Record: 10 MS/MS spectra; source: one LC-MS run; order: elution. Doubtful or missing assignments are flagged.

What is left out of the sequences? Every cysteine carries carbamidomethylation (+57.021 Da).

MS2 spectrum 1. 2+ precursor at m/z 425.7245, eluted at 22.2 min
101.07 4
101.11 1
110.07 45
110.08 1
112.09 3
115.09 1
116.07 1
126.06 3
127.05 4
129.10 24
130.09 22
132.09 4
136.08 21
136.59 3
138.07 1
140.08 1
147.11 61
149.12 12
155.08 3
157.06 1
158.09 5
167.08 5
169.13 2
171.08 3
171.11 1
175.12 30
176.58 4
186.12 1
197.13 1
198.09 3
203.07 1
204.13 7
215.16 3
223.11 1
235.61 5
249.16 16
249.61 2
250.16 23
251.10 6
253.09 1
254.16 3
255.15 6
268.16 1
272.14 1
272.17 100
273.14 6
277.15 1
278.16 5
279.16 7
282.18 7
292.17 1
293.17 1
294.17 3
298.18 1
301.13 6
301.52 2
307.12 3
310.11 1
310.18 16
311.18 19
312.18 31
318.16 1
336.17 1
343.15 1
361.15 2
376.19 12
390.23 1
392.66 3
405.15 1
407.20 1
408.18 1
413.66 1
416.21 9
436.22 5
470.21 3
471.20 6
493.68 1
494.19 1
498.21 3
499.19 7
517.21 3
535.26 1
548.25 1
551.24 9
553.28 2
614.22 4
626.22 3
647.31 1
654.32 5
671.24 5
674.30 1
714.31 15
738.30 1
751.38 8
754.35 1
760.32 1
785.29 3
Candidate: VPTHPDGK (confidence 75%)
Precursor neutral mass: 849.434 Da
Assignments:
imm(K) 101.11
imm(H) 110.07
y1-H2O 129.10
y1-NH3 130.09
y1 147.11
a2 169.13
y2-H2O 186.12
b2 197.13
y2 204.13
b3 298.18
internal PTH-H2O 318.16
internal PTH 336.17
y7++ 376.19
y4 416.21
y5-H2O 535.26
y5 553.28
b6 647.31
y6 654.32
y7 751.38

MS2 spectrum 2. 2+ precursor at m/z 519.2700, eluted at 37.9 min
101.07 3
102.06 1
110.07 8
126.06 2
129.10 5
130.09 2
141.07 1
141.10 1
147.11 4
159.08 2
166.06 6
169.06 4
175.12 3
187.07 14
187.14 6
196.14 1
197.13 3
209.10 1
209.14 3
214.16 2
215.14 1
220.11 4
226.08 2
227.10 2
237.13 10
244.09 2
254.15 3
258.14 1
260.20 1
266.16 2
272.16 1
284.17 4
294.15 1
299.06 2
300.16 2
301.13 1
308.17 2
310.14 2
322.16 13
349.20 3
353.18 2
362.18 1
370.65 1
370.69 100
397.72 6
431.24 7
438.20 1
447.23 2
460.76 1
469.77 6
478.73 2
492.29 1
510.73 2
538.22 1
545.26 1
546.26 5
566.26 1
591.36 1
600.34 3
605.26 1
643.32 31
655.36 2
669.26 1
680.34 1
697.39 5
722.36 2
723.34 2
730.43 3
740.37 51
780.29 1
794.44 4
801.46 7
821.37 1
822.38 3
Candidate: GEGPPPGIGEK (confidence 35%)
Precursor neutral mass: 1036.525 Da
Assignments:
imm(E) 102.06
y1-H2O 129.10
y1-NH3 130.09
y1 147.11
a2 159.08
b2-H2O 169.06
b2 187.07
b3-H2O 226.08
b3 244.09
y2-H2O 258.14
y7++ 349.20
y8++ 397.72
b5 438.20
y6 600.34
y7 697.39
y8 794.44
Further peaks fit a co-eluting peptide: EGIPPDQQR/2 at m/z 520.26, with y1 175.12, b3 300.16, y3 431.24, y4 546.26, y5 643.32, y6 740.37

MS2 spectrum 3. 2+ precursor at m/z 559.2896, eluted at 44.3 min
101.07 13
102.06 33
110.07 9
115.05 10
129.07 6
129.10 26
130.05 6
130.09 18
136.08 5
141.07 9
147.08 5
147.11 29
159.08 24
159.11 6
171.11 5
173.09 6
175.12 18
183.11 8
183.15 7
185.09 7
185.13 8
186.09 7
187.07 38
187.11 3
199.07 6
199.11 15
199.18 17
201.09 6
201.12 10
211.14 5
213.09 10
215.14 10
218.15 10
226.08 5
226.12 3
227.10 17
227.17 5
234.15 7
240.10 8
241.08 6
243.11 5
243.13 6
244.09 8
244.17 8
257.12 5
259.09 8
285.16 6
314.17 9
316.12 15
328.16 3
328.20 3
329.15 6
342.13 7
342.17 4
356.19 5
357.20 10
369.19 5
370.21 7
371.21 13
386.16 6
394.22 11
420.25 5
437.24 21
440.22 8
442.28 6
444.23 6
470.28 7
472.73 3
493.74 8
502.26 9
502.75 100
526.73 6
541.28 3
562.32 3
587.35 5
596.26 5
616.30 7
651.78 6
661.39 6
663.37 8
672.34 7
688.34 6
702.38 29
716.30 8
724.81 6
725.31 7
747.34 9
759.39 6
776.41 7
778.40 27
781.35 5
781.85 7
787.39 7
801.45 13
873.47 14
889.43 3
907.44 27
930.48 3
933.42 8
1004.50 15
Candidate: IPEDGSVTTAK (confidence 95%)
Precursor neutral mass: 1116.565 Da | Order not fixed by the main ion series: G5-V7
Assignments:
imm(E) 102.06
y1-H2O 129.10
y1-NH3 130.09
y1 147.11
a2 183.15
y2-NH3 201.12
b2 211.14
y2 218.15
internal PED 342.13
y4 420.25
y10-H2O++ 493.74
y10++ 502.75
y7 663.37
y8 778.40
y9-H2O 889.43
y9 907.44
y10 1004.50

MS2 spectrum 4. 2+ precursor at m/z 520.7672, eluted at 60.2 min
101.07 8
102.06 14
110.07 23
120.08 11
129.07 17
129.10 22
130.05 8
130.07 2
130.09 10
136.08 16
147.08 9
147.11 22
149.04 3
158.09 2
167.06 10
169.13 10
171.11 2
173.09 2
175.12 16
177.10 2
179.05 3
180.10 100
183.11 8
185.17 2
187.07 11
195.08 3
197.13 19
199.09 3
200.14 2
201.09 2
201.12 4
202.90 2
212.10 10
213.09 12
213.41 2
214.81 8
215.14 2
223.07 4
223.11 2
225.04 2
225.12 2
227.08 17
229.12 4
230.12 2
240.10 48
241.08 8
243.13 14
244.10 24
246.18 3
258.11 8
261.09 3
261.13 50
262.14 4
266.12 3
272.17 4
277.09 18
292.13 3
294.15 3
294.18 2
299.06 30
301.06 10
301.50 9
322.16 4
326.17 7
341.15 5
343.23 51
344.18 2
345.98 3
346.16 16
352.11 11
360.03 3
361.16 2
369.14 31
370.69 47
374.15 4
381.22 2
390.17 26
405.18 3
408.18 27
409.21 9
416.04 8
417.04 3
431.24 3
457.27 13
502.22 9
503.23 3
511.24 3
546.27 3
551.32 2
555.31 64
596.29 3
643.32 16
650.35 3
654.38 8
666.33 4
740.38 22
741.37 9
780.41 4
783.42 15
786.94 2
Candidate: EQEVPDPVK (confidence 90%)
Precursor neutral mass: 1039.520 Da | Order not fixed by the main ion series: E1-Q2, P5-D6
Assignments:
imm(Q) 101.07
a1 102.06
y1-H2O 129.10
y1-NH3 130.09
y1 147.11
a2 230.12
b2-H2O 240.10
b2-NH3 241.08
y2 246.18
b2 258.11
internal EVP 326.17
y3 343.23
b3-H2O 369.14
internal VPDP 409.21
y5 555.31
y6 654.38
y7 783.42

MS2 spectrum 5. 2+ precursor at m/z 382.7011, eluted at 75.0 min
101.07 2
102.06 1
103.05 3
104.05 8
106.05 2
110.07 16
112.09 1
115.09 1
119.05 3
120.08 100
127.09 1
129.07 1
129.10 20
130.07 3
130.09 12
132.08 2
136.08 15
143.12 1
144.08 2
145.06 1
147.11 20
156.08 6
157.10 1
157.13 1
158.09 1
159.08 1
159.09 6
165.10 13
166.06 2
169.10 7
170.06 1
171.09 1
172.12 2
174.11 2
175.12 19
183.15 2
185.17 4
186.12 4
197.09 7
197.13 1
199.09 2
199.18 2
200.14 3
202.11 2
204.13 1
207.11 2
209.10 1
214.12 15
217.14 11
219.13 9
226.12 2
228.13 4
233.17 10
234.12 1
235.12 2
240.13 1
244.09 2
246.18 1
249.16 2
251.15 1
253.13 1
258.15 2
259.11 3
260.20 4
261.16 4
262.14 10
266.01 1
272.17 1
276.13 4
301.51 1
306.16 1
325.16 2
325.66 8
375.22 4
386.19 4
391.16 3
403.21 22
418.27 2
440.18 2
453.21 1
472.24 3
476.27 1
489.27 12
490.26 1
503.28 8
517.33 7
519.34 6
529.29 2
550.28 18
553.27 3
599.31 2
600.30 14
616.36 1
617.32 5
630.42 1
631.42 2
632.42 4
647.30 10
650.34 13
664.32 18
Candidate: unassigned
Precursor neutral mass: 763.388 Da

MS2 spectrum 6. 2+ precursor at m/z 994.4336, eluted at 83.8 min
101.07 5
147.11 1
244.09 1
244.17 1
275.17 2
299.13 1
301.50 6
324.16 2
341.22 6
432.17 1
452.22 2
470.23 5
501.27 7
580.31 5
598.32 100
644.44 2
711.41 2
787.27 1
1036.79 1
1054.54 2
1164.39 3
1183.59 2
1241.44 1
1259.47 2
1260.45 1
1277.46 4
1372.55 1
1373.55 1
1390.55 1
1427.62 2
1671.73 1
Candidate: TSQDEDEEDDLLPPEQK (confidence 99%)
Precursor neutral mass: 1986.853 Da | Order not fixed by the main ion series: T1-Q3, E5-E7, P14-E15
Assignments:
imm(Q) 101.07
y1 147.11
internal QD 244.09
y2 275.17
b3-H2O 299.13
internal PPE 324.16
b4 432.17
internal PPEQ 452.22
y4 501.27
y5-H2O 580.31
y5 598.32
y6 711.41
b7-H2O 787.27
y9 1054.54
b10 1164.39
y10 1183.59
b11-H2O 1259.47
b11-NH3 1260.45
b11 1277.46
b12-H2O 1372.55
b12-H2O isotope 1373.55
b12 1390.55
y14 1671.73

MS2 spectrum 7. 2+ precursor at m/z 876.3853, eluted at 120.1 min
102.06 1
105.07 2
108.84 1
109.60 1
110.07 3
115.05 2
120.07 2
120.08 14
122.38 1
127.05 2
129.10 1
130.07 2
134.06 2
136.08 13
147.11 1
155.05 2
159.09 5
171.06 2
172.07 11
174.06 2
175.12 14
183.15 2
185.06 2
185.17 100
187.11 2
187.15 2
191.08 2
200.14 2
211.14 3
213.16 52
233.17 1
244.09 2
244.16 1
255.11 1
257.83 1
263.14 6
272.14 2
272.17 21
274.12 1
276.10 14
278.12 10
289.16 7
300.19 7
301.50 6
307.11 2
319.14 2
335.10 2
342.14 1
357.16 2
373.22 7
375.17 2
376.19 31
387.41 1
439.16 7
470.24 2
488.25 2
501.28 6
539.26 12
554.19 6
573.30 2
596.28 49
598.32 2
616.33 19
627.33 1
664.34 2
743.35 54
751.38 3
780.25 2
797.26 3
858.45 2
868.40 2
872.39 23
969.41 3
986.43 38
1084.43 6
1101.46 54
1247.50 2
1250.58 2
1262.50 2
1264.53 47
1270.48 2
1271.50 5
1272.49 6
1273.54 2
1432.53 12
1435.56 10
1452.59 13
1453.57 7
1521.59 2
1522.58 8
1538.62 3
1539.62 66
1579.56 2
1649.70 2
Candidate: not identified
Precursor neutral mass: 1750.756 Da

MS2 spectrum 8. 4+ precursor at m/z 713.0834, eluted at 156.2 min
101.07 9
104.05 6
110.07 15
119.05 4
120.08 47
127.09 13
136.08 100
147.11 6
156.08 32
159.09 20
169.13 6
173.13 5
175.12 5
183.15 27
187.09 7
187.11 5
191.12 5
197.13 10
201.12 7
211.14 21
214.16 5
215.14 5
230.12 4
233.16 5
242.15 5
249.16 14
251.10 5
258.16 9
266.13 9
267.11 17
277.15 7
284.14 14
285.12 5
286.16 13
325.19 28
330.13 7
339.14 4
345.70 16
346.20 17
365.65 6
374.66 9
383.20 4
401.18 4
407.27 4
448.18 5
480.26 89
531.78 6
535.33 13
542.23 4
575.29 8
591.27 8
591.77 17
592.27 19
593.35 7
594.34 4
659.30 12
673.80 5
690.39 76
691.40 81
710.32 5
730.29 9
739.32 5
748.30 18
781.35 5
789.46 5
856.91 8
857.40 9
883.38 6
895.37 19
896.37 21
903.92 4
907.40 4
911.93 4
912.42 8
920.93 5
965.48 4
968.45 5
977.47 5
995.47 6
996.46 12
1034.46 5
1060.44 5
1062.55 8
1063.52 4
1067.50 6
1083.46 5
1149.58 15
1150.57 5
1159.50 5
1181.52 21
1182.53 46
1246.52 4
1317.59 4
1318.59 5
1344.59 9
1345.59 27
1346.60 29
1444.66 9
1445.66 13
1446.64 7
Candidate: not identified
Precursor neutral mass: 2848.304 Da

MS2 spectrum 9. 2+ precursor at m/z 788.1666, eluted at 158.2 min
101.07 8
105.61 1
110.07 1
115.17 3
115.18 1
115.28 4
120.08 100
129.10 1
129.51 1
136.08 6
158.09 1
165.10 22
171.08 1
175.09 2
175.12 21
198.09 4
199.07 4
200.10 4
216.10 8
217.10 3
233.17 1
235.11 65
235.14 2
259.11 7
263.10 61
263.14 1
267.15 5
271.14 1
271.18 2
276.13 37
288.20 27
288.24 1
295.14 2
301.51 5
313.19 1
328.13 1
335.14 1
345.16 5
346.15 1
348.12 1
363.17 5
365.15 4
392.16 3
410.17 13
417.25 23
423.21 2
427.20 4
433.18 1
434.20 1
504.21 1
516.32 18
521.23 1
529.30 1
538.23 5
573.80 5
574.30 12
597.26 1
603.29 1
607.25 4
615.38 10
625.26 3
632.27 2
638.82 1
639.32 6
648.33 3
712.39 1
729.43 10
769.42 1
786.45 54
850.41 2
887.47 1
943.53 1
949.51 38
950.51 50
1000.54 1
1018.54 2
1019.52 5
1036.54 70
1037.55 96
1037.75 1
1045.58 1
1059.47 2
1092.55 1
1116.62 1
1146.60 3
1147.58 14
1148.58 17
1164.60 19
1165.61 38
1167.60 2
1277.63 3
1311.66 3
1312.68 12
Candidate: none found
Precursor neutral mass: 1574.319 Da
Seems to contain ions of: DFFQSYGNVVELR/2 at m/z 787.38, with y1 175.12, b2 263.10, y2 288.20, b3 410.17, y3 417.25, y4 516.32, b4 538.23, y5 615.38, b5 625.26, y6 729.43, y7 786.45, y8 949.51, y9 1036.54, y10 1164.60, y11 1311.66

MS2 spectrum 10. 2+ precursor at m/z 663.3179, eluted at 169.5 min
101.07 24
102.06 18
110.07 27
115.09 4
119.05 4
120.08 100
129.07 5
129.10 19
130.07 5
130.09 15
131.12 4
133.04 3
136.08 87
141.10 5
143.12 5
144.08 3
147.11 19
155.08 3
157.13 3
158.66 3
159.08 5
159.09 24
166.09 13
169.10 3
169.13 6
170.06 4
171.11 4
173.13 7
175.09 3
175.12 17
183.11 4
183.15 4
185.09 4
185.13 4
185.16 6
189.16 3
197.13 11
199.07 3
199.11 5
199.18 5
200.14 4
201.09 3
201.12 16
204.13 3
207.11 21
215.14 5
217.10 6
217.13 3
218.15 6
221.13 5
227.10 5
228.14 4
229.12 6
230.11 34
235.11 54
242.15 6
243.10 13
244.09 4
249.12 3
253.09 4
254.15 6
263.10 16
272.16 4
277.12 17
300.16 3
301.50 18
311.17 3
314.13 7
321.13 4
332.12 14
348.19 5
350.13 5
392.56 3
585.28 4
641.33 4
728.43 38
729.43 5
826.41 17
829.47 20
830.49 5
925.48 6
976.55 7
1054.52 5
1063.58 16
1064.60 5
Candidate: no confident match
Precursor neutral mass: 1324.621 Da
Seems to contain ions of: DFSFTPTEILR/2 at m/z 663.34, with y1 175.12, b2 263.10, b3 350.13, y6 728.43, y7 829.47, y8 976.55, y9 1063.58

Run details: Automated in-StageTip (PreOmics iST) lysis, reduction and alkylation at 95 °C, trypsin/LysC digestion; eukaryotic peptides fractionated into 8 high-pH reversed-phase fractions; nanoLC on uPAC micropillar columns, label-free DDA on Q Exactive HF-X. Cleavage enzyme: trypsin. Fragmented by HCD.